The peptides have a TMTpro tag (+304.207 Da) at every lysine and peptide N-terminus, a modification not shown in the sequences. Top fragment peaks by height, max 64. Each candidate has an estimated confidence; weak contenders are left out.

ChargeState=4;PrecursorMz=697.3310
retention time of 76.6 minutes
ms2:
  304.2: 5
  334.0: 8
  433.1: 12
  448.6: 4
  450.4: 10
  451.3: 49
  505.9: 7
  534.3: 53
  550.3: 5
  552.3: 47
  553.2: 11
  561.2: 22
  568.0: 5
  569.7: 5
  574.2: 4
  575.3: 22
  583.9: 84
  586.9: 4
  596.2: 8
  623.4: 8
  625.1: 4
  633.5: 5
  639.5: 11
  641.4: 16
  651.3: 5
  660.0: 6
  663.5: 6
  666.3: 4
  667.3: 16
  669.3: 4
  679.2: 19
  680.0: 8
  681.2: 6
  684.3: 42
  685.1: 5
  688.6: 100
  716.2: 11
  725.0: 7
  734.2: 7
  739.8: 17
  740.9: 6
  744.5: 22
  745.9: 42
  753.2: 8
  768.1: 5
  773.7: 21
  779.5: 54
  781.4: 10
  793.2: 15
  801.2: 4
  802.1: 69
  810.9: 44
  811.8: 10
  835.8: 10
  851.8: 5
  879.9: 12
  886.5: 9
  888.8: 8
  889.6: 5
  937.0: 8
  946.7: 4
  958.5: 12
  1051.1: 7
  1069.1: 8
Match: QYANDNGVDGEW(ox)TYDDATK [0.65]
Annotated peaks: 433.1: b_1 or y_1-H2O | 451.3: y_1 | 534.3: b_7++ or y_2-H2O | 552.3: y_2 | 553.2: y_2 iso1 | 583.9: b_8++ | 596.2: b_2 | 623.4: y_3 | 641.4: b_9++ | 667.3: b_3 | 725.0: y_9++ | 734.2: b_11++ | 744.5: y_10-H2O++ | 781.4: b_4 | 810.9: y_11++ | 835.8: b_12++ | 879.9: y_13-H2O++ | 888.8: y_13++ | 958.5: b_14-H2O++

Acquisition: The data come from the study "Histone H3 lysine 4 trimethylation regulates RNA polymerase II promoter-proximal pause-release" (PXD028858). The sample was sourced from Mus musculus. The sample: strain: E14 embryonic stem cells, DPY30-mAID; material: cells; extract: immunoprecipitate; mixed conditions: vehicle (DMSO) 0 h and auxin 8 h; anti-RNA polymerase II and IgG control pull-downs. The protein sample was treated with trypsin for digestion. The instrument in this experiment was Orbitrap Fusion Lumos; ions were fragmented by CID. The fragment scans are low resolution (about ±0.5 m/z).